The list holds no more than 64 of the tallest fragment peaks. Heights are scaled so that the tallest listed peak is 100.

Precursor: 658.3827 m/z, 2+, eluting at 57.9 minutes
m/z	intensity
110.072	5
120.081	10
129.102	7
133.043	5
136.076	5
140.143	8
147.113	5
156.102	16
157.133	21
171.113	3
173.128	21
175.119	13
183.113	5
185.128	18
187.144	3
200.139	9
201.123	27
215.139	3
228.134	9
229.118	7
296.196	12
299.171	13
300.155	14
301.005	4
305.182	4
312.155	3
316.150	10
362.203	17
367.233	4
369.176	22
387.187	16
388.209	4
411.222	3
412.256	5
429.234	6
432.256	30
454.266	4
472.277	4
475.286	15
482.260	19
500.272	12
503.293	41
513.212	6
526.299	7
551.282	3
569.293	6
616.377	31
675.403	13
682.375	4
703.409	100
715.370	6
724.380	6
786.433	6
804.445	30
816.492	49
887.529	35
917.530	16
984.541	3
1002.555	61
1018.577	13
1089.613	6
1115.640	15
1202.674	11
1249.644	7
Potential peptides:
  LSIDALSLAGK[+72.0211]R, 90%
Mods: lactylation on K11
Precursor mass error: +0.1 ppm
Intensity explained: 66%
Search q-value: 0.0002
Observed mass: 1314.751 Da
Residues whose order the peaks leave open: G10-K11
Assigned peaks:
y(6)	703.409
y(9)	1002.555
y(7)	816.492
y(4)	503.293
y(8)	887.529
y(5)	616.377
y(3)	432.256
b(2)	201.123
a(2)	173.128
int AL-CO	157.133
b(5)-H2O	482.260
int AL	185.128
int SIDA	387.187
y(10)	1115.640
int IDA	300.155
y(1)	175.119
b(3)-H2O	296.196
b(5)	500.272
y(11)	1202.674
int SID	316.150
int ID	229.118
b(4)	429.234
b(2)-H2O	183.113
b(7)-H2O	682.375
a(5)	472.277
b(4)-H2O	411.222
y(9)-H2O	984.541

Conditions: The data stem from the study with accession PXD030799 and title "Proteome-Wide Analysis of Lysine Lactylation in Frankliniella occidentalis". Derived from Frankliniella sp. BIOUG14947-G11. Whole thrips ground in liquid nitrogen, urea lysis, TCA precipitation, trypsin digestion, anti-L-lactyllysine antibody immunoaffinity enrichment; nanoLC reversed-phase C18, 60 min gradient, Orbitrap data-dependent MS/MS (HCD). Sample conditions: material: whole insect; extract: anti-lactyllysine immunoaffinity enrichment. The peptides result from digestion with trypsin. Instrument: Q Exactive HF, HCD.